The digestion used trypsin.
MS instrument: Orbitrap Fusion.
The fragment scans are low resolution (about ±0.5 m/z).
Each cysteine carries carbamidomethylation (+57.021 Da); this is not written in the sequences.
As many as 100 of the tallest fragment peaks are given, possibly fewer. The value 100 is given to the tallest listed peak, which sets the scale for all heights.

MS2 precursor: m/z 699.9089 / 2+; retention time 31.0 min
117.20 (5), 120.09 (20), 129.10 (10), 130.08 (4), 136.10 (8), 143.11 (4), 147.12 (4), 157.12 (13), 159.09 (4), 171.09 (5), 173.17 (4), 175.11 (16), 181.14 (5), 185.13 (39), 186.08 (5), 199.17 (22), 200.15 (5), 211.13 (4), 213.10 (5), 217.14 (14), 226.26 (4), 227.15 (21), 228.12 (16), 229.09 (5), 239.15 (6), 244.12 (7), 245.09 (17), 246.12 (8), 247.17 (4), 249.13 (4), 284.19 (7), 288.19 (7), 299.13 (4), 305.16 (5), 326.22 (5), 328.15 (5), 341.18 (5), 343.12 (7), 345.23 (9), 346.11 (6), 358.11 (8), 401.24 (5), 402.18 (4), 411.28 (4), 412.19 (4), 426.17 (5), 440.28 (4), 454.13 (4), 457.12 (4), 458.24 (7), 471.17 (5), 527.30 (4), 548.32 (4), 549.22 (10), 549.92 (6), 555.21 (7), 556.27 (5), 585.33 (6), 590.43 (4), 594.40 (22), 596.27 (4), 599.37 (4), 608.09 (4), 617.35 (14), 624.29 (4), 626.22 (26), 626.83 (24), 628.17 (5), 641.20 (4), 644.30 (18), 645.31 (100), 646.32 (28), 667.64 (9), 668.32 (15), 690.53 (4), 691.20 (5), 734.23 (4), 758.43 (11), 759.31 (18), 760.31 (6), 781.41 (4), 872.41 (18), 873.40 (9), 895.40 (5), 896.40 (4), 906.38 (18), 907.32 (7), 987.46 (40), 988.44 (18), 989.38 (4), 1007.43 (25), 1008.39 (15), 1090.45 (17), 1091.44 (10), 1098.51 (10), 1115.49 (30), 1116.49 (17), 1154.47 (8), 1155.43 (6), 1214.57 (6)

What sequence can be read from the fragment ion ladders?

Converting the precursor at m/z 699.9089 (2+) to neutral mass gives 1397.803 Da.

y ions in order from the C-terminus, measured from water plus a proton (19.018):
y1 175.11: +156.09 = R
y2 288.19: +113.08 = L/I
y3 401.24: +113.05 = L/I
y4 548.32: +147.08 = F
y5 645.31: +96.99 = P
y6 758.43: +113.12 = L/I
y7 872.41: +113.98 = N
y8 987.46: +115.05 = D
y9 1115.49: +128.03 = K/Q
y10 1214.57: +99.08 = V
The gap from the last y ion to the whole peptide (MH+) is 184.24, which corresponds to a gap that fits A + L/I, or P + S (order open)

b ladder, starting at 1.007 for a proton, read from the N-terminus:
b2 185.13: +184.12 = a gap that fits A + L/I, or P + S (order open)
b3 284.19: +99.06 = V
b4 412.19: +128.00 = K/Q
b5 527.30: +115.11 = D
b6 641.20: +113.90 = N

What the steps support is [184.12 Da]V(K/Q)DNLPFLLR; they leave the rest open. I and L are not distinguished.

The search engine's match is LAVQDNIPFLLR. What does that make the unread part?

184.12 = LA (calculated 184.121)
Peptide mass: 1397.803 Da (calculated).

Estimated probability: 0.99
Identified fragments:
120.09	immonium F
157.12	a2 or y1-H2O
175.11	y1
185.13	b2
284.19	b3
288.19	y2
401.24	y3
412.19	b4
527.30	b5
548.32	y4
549.22	y9-H2O^2+
624.29	b6-NH3
641.20	b6
645.31	y5
646.32	y5 M+1
758.43	y6
872.41	y7
873.40	y7 M+1
987.46	y8
988.44	y8 M+1
1098.51	y9-NH3
1115.49	y9
1116.49	y9 M+1
1214.57	y10